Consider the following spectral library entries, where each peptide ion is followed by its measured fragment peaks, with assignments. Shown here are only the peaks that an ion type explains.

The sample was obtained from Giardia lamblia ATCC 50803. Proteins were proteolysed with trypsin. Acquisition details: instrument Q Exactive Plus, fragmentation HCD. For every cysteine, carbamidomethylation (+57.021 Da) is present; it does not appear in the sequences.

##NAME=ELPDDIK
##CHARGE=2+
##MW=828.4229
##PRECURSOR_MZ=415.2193
       MZ intensity       Ion
   70.066        54    imm. P
   84.045         9 imm. E-H2O
   84.081        11 imm. K-NH3
   86.097        80  imm. L/I
  102.055        10        a1
  129.102        21    y1-H2O
  130.086         8    y1-NH3
  147.113        23        y1
  185.092         4 internal PD-CO
  213.087        10 internal PD
  215.139       100        a2
  225.124        13    b2-H2O
  242.187         4    y2-H2O
  243.134         9        b2
  260.197        56        y2
  294.155        70      y5++
  328.114        77 internal PDD
  358.198         3    y3-NH3
  375.224        11        y3
  441.199        14 internal LPDD
  490.251        17        y4
  569.297         4    y5-H2O
  587.304        70        y5
ID confidence: 99%

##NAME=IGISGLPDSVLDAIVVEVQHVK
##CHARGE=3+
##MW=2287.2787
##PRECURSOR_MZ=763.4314
       MZ intensity       Ion
  171.113        15        b2
  201.123        18 internal IS
  213.086        16 internal PD
  258.144        31 internal GIS
  315.166        14 internal GISG
  383.239        15        y3
  399.190        20 internal PDSV
  400.256        24        a5
  428.250        31        b5
  610.367        20        y5
  739.410        59        y6
  838.475        71        y7
  874.481        98     y16++
  937.543       100        y8
 1236.697        52       y11
 1349.774        55       y12
ID confidence: 99%

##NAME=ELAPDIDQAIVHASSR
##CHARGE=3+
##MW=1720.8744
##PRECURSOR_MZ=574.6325
       MZ intensity       Ion
  147.076        62 internal SS-CO
  175.071        16 internal SS
  175.119        22        y1
  185.092        20 internal PD-CO
  213.087        84 internal PD
  215.139       100        a2
  225.123        18    b2-H2O
  243.134        61        b2
  279.143        18      y5++
  326.170        16 internal PDI
  420.220        32        y4
  441.198        30 internal PDID
  470.244        95    y13+++
  476.256        15  y9-NH3++
  542.281        33     y10++
  557.278        63        y5
  598.823        33     y11++
  640.291        19 internal PDIDQA
  656.343        98        y6
  704.862        55     y13++
  769.433        36        y7
  840.470        36        y8
  968.528        22        y9
 1083.553        24       y10
ID confidence: 99%

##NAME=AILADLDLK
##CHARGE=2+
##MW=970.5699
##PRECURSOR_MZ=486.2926
       MZ intensity       Ion
   84.081         6 imm. K-NH3
   86.097       100  imm. L/I
  129.102        10    y1-H2O
  130.087         3    y1-NH3
  147.113         7        y1
  157.134        72        a2
  185.128        31        b2
  260.197        12        y2
  300.155         4 internal LAD
  344.145         3 internal DLD
  375.225         4        y3
  415.182         4 internal ADLD
  488.308         5        y4
  603.335         7        y5
  674.372        12        y6
  787.456        21        y7
ID confidence: 99%

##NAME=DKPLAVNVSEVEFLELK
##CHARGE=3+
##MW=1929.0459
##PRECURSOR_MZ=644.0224
       MZ intensity       Ion
  147.113        58        y1
  226.119        37    b2-H2O
  260.197        48        y2
  282.180        36 internal PLA
  502.324        36        y4
  624.373        52        b6
  649.397        61        y5
  721.387        30    b7-NH3
  738.418        72        b7
  778.431        65        y6
  877.503        80        y7
 1006.548        46        y8
 1093.574       100        y9
ID confidence: 99%